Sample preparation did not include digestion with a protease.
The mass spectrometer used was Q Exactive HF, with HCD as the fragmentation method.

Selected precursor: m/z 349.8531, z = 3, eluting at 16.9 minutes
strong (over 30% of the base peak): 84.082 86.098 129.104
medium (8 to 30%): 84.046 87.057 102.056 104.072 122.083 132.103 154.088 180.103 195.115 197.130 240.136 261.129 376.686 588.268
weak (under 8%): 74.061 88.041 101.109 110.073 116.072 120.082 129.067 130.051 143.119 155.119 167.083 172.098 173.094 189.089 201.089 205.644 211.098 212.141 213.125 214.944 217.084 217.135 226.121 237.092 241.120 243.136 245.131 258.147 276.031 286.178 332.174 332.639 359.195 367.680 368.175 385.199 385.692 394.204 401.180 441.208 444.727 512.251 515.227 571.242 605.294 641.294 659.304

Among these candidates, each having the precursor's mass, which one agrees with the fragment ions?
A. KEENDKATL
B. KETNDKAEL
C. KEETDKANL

The answer is B.

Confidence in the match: firm, 99%
Identified fragments: imm T (74.061) | imm E-H2O (84.046) | imm K-NH3 (84.082) | imm L/I (86.098) | imm N (87.057) | imm D (88.041) | a1 (101.109) | imm E (102.056) | y1 (132.103) | b3^2 (180.103) | b2-H2O (240.136) | b2-NH3 (241.120) | y2-H2O (243.136) | b2 (258.147) | b3 (359.195) | b7-H2O^2 (385.199) | b7-NH3^2 (385.692) | b7^2 (394.204) | b5-NH3 (571.242) | b5 (588.268)